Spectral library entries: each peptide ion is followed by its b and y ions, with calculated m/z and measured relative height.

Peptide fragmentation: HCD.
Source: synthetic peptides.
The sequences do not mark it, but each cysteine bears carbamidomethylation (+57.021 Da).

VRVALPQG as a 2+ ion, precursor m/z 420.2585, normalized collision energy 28
204.098 3 y2+
213.645 1 b4++
270.187 1 b5++
301.151 11 y3+
318.713 2 b6++
355.245 1 b3+
414.235 1 y4+
426.282 14 b4+
539.366 100 b5+
636.419 1 b6+
740.441 1 y7+
764.478 1 b7+

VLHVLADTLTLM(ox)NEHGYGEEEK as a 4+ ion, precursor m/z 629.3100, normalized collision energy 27
147.113 3 y1+
213.160 2 b2+
276.155 4 y2+
350.219 6 b3+
374.721 2 b7++
405.198 1 y3+
425.245 8 b8++
449.287 6 b4+
474.707 1 y8++
481.787 1 b9++
484.542 4 y12+++
518.224 8 y13+++
532.311 3 b10++
539.228 1 y9++
555.919 3 y14+++
562.371 7 b5+
591.262 2 y5+
596.249 5 y10++
633.408 8 b6+
669.767 30 y11++
726.309 37 y12++
748.435 12 b7+
754.325 1 y6+
768.027 1 y20+++
776.833 100 y13++
811.347 5 y7+
833.375 12 y14++
849.483 26 b8+
883.899 2 y15++
941.412 1 y16++
948.406 3 y8+
962.567 2 b9+
1063.615 1 b10+
1077.448 1 y9+
1191.491 2 y10+

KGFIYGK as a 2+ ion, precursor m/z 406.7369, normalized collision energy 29
147.113 23 y1+
186.124 16 b2+
204.134 52 y2+
333.192 5 b3+
367.198 69 y3+
446.276 13 b4+
480.282 17 y4+
609.340 6 b5+
627.350 18 y5+
666.361 5 b6+
684.372 100 y6+

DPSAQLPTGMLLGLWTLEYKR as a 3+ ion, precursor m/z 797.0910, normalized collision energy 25
175.119 2 y1+
213.087 6 b2+
300.119 9 b3+
303.214 1 y2+
371.156 9 b4+
405.229 1 y6++
466.277 2 y3+
498.269 3 y7++
499.215 20 b5+
554.811 1 y8++
583.322 2 y9++
595.320 2 y4+
612.299 33 b6+
639.864 2 y10++
696.406 1 y11++
708.404 2 y5+
761.926 1 y12++
790.437 2 y13++
809.452 6 y6+
840.961 1 y14++
867.421 1 b9+
889.487 100 y15++
946.029 28 y16++
995.531 6 y7+
998.461 3 b10+
1010.058 26 y17++
1045.577 9 y18++
1089.093 7 y19++
1108.615 2 y8+
1111.545 2 b11+
1165.636 7 y9+
1224.629 1 b12+
1278.720 3 y10+
1281.651 2 b13+
1391.805 1 y11+
1394.735 1 b14+
1777.967 1 y15+

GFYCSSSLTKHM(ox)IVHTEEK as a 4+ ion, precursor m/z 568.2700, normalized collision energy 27
147.113 15 y1+
205.097 24 b2+
276.155 6 y2+
368.160 8 b3+
501.750 7 y8++
523.608 6 y13+++
543.258 6 b14+++
552.619 7 y14+++
570.279 11 y9++
581.630 35 y15+++
634.973 79 y16+++
684.851 8 y11++
689.328 100 y17+++
738.350 6 y18+++
784.909 11 y13++
828.425 17 y14++
871.941 42 y15++
951.956 13 y16++

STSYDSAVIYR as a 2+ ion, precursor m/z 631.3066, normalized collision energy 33
175.119 29 y1+
189.087 29 b2+
276.119 6 b3+
338.182 17 y2+
451.266 24 y3+
550.335 21 y4+
554.209 2 b5+
621.372 22 y5+
708.404 62 y6+
823.431 100 y7+
986.494 35 y8+
1073.526 46 y9+

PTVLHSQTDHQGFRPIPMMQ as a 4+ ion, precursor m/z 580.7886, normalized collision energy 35
147.076 100 y1+
199.108 32 b2+
278.117 28 y2+
298.176 29 b3+
411.260 10 b4+
535.602 5 b14+++
548.319 8 b5+
558.775 6 b10++
605.648 36 b16+++
637.298 5 y16+++
637.999 16 b17+++
716.347 5 y6+
725.359 6 b19+++
802.900 14 b14++
851.426 8 b15++
907.968 27 b16++
956.495 9 b17++
979.484 14 b9+
1019.516 5 y8+
1022.015 9 b18++

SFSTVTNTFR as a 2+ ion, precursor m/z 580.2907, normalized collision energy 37
175.119 30 y1+
235.108 70 b2+
319.666 1 y5++
322.140 8 b3+
322.187 12 y2+
369.201 1 y6++
423.235 11 y3+
463.241 1 y8++
522.256 1 b5+
537.278 23 y4+
638.326 100 y5+
737.394 46 y6+
838.442 34 y7+
925.474 97 y8+
1072.542 1 y9+

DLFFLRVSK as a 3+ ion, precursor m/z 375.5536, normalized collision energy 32
147.113 38 y1+
229.118 13 b2+
234.145 9 y2+
375.237 100 y6++
376.187 11 b3+
448.771 6 y7++
489.314 17 y4+
602.398 59 y5+
749.467 32 y6+